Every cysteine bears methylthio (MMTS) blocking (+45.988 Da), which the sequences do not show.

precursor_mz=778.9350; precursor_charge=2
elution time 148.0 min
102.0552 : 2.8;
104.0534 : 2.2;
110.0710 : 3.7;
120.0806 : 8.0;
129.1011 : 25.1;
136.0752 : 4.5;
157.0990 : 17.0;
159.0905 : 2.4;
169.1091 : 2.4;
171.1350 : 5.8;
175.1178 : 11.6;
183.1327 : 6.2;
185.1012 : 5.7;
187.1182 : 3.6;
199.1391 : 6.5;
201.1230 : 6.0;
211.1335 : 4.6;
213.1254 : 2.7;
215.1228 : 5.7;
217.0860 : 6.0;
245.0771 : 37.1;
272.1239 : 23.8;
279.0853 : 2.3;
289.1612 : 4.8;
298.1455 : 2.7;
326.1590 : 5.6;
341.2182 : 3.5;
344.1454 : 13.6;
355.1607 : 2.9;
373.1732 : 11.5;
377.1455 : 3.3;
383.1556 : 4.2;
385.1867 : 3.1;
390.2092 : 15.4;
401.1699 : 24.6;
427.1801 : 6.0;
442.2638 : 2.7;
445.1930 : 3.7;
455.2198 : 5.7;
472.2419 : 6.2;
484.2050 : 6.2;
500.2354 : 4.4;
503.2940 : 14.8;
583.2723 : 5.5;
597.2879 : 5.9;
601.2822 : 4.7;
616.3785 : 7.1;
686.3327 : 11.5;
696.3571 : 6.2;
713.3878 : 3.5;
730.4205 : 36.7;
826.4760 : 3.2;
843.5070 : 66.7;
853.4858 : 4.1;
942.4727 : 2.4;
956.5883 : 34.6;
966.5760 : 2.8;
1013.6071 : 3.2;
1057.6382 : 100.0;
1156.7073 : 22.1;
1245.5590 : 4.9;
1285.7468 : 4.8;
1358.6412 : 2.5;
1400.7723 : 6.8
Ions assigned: {"175.12": "y1", "289.16": "y2", "390.21": "y3", "503.29": "y4", "616.38": "y5", "730.42": "y6", "843.51": "y7", "956.59": "y8", "1057.64": "y9", "1156.71": "y10", "1285.75": "y11", "1400.77": "y12", "157.10": "b2", "272.12": "b3", "401.17": "b4", "500.24": "b5", "601.28": "b6", "713.39": "y6-NH3", "826.48": "y7-NH3", "383.16": "b4-H2O", "583.27": "b6-H2O", "696.36": "b7-H2O", "129.10": "a2", "373.17": "a4", "472.24": "a5", "201.12": "int. VT", "245.08": "int. DE", "341.22": "int. IIN", "344.15": "int. VDE", "442.26": "int. TIIN", "445.19": "int. DEVT", "102.06": "imm E"}
Likeliest peptide: GVDEVTIINILTNR
Confidence in the match: 99%
PTMs: none
Elemental formula: C67H117N19O23
Calculated mass: 1555.8570 Da
Mass error: -1.0 ppm
Backbone bonds with an ion: 12 of 13
Protein: Annexin A2 (ANXA2, P17785)
Residues: 50-63
Precursor neutral mass: 1555.855 Da
Residues whose order the peaks leave open: G1-V2

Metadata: Organism: Gallus gallus. Sample details: strain: specific-pathogen-free White Leghorn; material: spleen; time: 4 days post-infection. Proteins were digested with trypsin. Instrument of acquisition: Q Exactive.